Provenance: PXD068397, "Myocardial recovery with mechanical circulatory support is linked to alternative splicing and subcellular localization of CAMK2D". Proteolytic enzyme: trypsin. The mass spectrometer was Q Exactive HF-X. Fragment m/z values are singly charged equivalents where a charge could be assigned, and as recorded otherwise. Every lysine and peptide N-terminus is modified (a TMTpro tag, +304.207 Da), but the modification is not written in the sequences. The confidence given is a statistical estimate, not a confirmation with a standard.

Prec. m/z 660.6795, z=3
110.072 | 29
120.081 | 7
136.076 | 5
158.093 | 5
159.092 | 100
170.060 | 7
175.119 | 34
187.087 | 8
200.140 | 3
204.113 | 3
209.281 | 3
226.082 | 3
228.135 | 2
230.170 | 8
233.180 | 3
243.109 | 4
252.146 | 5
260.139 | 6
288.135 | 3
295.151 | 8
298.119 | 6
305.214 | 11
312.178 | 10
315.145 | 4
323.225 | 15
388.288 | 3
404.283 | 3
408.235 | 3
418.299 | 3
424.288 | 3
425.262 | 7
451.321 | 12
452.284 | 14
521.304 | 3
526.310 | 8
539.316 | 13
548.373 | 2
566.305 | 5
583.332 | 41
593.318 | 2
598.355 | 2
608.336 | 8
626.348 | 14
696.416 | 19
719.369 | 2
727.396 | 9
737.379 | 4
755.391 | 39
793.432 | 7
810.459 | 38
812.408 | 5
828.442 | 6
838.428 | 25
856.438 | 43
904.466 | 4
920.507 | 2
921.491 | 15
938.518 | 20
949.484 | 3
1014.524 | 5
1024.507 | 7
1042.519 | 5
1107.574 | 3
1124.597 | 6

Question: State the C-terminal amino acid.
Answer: R, arginine.

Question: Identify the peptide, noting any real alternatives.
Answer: FSSETWQNLGTLHR
Assignment confidence: 99%

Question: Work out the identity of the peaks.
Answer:
immonium W	159.092
b5	856.438
y5	583.332
b4	755.391
y7	810.459
y1	175.119
immonium H	110.072
b5-H2O	838.428
y8	938.518
y6	696.416
y8-NH3	921.491
b3	626.348
b1	452.284
b2	539.316
intact tag	305.214
y2	312.178
a4	727.396
y2-NH3	295.151
y4	526.310
b3-H2O	608.336
y7-NH3	793.432
b6-H2O	1024.507
immonium F	120.081
y3	425.262
y9	1124.597
int TW-CO	260.139
a5	828.442
b6	1042.519
y1-NH3	158.093
y5-NH3	566.305
a6	1014.524
b4-H2O	737.379
int QN	243.109
int WQ	315.145
a1	424.288
b2-H2O	521.304
int TW	288.135
int NL-CO	200.140
y3-NH3	408.235
y9-NH3	1107.574
y8-H2O	920.507
a3	598.355
int NL	228.135

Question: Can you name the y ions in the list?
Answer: y1, y2, y3, y4, y5, y6, y7, y8 and y9.

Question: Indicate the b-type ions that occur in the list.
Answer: b1, b2, b3, b4, b5 and b6.

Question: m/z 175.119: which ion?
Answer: The peak at m/z 175.119 is the ion y1, which here means the last residue (R), charge 1+.